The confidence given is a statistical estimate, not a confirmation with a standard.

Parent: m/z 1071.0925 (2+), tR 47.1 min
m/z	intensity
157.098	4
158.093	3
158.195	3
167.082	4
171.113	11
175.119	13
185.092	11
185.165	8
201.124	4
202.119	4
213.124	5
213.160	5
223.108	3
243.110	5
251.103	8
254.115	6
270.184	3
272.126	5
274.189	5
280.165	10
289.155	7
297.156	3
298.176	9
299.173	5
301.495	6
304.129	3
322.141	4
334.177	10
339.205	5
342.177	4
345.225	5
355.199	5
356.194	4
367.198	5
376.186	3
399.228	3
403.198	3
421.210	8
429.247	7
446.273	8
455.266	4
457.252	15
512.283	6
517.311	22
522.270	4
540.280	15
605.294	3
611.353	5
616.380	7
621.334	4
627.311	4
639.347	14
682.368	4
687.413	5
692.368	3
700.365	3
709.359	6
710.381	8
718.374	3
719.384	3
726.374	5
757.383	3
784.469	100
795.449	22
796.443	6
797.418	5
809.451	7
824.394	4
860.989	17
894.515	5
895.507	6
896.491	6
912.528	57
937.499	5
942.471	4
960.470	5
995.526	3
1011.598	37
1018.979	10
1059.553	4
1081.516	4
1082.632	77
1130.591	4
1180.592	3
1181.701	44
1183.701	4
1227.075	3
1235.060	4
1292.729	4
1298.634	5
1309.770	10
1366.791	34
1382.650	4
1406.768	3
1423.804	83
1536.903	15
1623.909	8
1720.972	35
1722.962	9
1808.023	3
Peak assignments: 175.12: y1 +R | 274.19: y2 +V | 345.23: y3 +A | 446.27: y4 +T | 517.31: y5 +A | 616.38: y6 +V | 687.41: y7 +A | 784.47: y8 +P | 912.53: y9 +Q | 1011.60: y10 +V | 1082.63: y11 +A | 1181.70: y12 +V | 1309.77: y13 +Q | 1366.79: y14 +G | 1423.80: y15 +G | 1536.90: y16 +L | 1623.91: y17 +S | 1720.97: y18 +P | 860.99: y18²⁺ | 1808.02: y19 +S | 171.11: b2 +VA | 334.18: b3 +Y | 421.21: b4 +S | 605.29: b6 +PS | 718.37: b7 +L | 960.47: b10 +GGQ | 1059.55: b11 +V | 1130.59: b12 +A | 158.09: y1-NH3 | 429.25: y4-NH3 | 894.52: y9-H2O | 895.51: y9-NH3 | 1292.73: y13-NH3 | 1406.77: y15-NH3 | 403.20: b4-H2O | 700.37: b7-H2O | 757.38: b8-H2O | 942.47: b10-H2O | 157.10: internal-SP-CO | 167.08: internal-SP-H2O | 185.09: internal-SP | 201.12: internal-SL | 223.11: internal-YS-CO | 243.11: internal-GGQ | 251.10: internal-YS | 254.12: internal-SPS-H2O | 270.18: internal-VAV | 272.13: internal-SPS | 280.17: internal-PSL-H2O | 297.16: internal-QPA | 298.18: internal-PSL | 299.17: internal-QVA | 304.13: internal-AYS-H2O | 322.14: internal-AYS | 339.21: internal-PAVA | 342.18: internal-GGQV | 355.20: internal-PSLG | 356.19: internal-LGGQ | 540.28: internal-PSLGGQ
Peptide call: VAYSPSLGGQVAVQPAVATAVR (high, 99%)
Calculated mass: 2140.1641 Da | Cleavages seen: 20 of 21 | Order not shown by the fragments: V1-A2

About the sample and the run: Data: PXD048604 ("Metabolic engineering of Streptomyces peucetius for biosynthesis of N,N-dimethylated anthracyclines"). Taxon: Streptomyces peucetius subsp. caesius. Proteins were cut into peptides with trypsin. The instrument in this experiment was Q Exactive HF; ions were fragmented by HCD.